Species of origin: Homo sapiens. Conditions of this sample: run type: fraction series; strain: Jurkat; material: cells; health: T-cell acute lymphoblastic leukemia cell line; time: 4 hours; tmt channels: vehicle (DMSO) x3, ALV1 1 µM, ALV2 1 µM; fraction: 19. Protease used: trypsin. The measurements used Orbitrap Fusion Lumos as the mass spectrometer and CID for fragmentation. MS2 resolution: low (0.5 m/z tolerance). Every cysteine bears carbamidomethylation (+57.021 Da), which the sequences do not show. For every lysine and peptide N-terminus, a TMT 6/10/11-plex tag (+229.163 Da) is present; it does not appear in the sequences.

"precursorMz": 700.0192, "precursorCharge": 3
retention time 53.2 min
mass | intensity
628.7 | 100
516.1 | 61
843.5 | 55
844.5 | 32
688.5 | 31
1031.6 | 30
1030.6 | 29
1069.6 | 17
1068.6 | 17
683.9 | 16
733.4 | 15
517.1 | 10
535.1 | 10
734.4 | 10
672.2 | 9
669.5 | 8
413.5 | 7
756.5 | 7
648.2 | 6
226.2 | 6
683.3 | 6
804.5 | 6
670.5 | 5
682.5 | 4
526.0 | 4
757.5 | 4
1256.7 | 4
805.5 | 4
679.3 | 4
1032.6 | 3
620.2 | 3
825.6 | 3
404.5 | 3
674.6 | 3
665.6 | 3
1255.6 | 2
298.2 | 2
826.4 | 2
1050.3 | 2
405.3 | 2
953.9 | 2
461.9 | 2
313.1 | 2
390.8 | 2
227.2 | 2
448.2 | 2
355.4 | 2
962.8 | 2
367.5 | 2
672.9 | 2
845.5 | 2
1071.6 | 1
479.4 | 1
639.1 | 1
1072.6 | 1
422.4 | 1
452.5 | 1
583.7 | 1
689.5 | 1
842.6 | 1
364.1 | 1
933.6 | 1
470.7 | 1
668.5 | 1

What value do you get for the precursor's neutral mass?
A neutral mass of 2097.036 Da follows from (m/z − 1.00728) × 3.

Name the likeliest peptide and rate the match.
SSPPASSPQPEAPTSSWR, 0.99

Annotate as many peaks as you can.
628.7  y11^2
516.1  y9^2
843.5  b7
844.5  b7 iso1
1030.6  y9
1068.6  b9
733.4  y6
535.1  b9^2
672.2  y12^2
669.5  b5
756.5  b6
804.5  y7
670.5  b5 iso1
526.0  b9-H2O^2
757.5  b6 iso1
805.5  y7 iso1
825.6  b7-H2O
674.6  b12-H2O^2
1255.6  y11